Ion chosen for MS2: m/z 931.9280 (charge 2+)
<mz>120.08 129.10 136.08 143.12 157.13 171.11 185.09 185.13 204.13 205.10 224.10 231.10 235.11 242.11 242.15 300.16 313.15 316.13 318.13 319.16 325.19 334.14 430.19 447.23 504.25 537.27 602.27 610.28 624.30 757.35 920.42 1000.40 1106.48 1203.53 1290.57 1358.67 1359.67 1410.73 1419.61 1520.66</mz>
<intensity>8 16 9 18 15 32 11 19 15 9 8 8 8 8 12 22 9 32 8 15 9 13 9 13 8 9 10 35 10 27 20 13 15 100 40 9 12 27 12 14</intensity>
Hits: {"LAGTTESPGEYFYQDGK": "99%"}
Molecular formula: C83H119N19O30
Calculated mass: 1861.8370 Da
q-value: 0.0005
Peptide ends: one end was not made by the enzyme
Order not shown by the fragments: L1-A2, P8-E10, Y13-Q14, G16-K17
What each peak is:
1203.53  y10
1290.57  y11
610.28  y5
757.35  y6
920.42  y7
185.13  b2
129.10  y1-H2O
204.13  y2
157.13  a2
319.16  y3
1520.66  y13
242.15  b3
1419.61  y12
185.09  int SP
602.27  y10(2+)
430.19  y4-NH3
136.08  imm(Y)
325.19  b4-H2O
224.10  int SPG-H2O
242.11  int SPG
318.13  int TES
120.08  imm(F)
231.10  int TE

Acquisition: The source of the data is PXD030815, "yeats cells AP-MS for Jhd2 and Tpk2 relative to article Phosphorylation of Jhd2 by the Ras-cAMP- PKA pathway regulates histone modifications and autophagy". Origin (species): Saccharomyces cerevisiae. Conditions of this sample: material: affinity-purified protein complexes from cell lysate; medium: YPD rich medium; time: grown to OD600 1.0; extract: anti-FLAG or IgG bead affinity purification, on-bead trypsin digest. Proteins were digested with trypsin. Note that the data were acquired on Q Exactive HF with HCD fragmentation.